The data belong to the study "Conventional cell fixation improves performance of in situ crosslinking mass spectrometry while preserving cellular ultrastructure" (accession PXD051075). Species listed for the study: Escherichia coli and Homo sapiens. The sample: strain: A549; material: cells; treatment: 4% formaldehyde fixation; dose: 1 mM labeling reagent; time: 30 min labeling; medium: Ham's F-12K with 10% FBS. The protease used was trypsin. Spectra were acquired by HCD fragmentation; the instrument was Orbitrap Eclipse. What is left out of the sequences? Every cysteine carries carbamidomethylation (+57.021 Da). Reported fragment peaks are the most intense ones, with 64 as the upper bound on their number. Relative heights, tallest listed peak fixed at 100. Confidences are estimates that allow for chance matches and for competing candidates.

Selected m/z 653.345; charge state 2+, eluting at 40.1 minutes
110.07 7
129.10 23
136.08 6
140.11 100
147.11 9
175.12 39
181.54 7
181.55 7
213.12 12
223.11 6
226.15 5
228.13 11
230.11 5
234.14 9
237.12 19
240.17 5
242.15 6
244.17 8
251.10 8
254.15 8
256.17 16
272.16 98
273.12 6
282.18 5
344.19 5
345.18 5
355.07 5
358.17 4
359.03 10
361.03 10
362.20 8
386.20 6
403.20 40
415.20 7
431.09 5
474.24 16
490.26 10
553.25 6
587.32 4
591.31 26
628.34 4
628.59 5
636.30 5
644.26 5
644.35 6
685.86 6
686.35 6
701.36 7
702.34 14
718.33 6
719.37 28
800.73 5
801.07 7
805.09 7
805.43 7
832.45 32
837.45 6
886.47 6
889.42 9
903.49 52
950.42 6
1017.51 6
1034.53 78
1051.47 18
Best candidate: SK[Propionyl]MAIQTQQSK (confidence 90%)
Molecular formula: C54H96N16O19S; Theoretical neutral mass: 1304.6758 Da; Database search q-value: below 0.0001; Species: Homo sapiens; Measured neutral mass: 1304.675 Da; Residues whose order the peaks leave open: S1-K2
Fragment assignments:
110.07 7 none
129.10 23 y1-H2O
136.08 6 none
140.11 100 none
147.11 9 y1
175.12 39 none
181.54 7 none
181.55 7 none
213.12 12 none
223.11 6 none
226.15 5 none
228.13 11 none
230.11 5 int. QT
234.14 9 y2
237.12 19 none
240.17 5 none
242.15 6 int. IQ
244.17 8 a2
251.10 8 none
254.15 8 b2-H2O
256.17 16 none
272.16 98 b2
273.12 6 none
282.18 5 none
344.19 5 y3-H2O
345.18 5 y3-NH3
355.07 5 none
358.17 4 int. QTQ
359.03 10 none
361.03 10 none
362.20 8 y3
386.20 6 none
403.20 40 b3
415.20 7 none
431.09 5 none
474.24 16 b4
490.26 10 y4
553.25 6 none
587.32 4 b5
591.31 26 y5
628.34 4 none
628.59 5 none
636.30 5 none
644.26 5 none
644.35 6 none
685.86 6 none
686.35 6 none
701.36 7 y6-H2O
702.34 14 y6-NH3
718.33 6 none
719.37 28 y6
800.73 5 none
801.07 7 none
805.09 7 none
805.43 7 none
832.45 32 y7
837.45 6 none
886.47 6 y8-NH3
889.42 9 none
903.49 52 y8
950.42 6 none
1017.51 6 y9-NH3
1034.53 78 y9
1051.47 18 none